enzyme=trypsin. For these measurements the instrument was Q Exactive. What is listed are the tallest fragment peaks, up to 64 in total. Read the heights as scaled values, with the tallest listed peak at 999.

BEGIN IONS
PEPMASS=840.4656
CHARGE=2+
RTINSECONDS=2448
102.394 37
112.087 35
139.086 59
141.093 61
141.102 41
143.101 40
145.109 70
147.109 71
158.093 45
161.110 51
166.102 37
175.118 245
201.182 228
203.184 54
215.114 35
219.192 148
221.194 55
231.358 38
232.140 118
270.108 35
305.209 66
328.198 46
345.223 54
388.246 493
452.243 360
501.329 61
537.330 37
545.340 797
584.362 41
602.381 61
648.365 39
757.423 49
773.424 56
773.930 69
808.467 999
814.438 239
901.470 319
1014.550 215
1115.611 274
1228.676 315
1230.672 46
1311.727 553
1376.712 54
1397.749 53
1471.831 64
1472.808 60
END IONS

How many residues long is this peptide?
It contains 13 residues.

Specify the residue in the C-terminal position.
Arginine, written R.

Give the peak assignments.
175.118 [y1], 232.140 [y2], 345.223 [y3], 545.340 [y5], 757.423 [y7], 814.438 [y8], 901.470 [y9], 1014.550 [y10], 1115.611 [y11], 1228.676 [y12], 452.243 [b1], 158.093 [y1-NH3], 215.114 [y2-NH3], 328.198 [y3-NH3], 501.329 [b2-CH4SO], 602.381 [b3-CH4SO], 648.365 [b3-H2O], 537.330 [a2], 808.467 [parent-CH4SO++], 270.108 [int(GPD)], 112.087 [immonium R-NH3], 305.209 [intact tag]

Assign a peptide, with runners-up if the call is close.
[iTRAQ8plex]-M[Oxidation]LTLSGPDSIIGR
Probability: 99%
Not ruled out: none

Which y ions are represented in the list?
y1, y2, y3, y5, y7, y8, y9, y10, y11 and y12.

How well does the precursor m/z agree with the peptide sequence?
m/z (calc) = 840.4688; error = -3.8 ppm.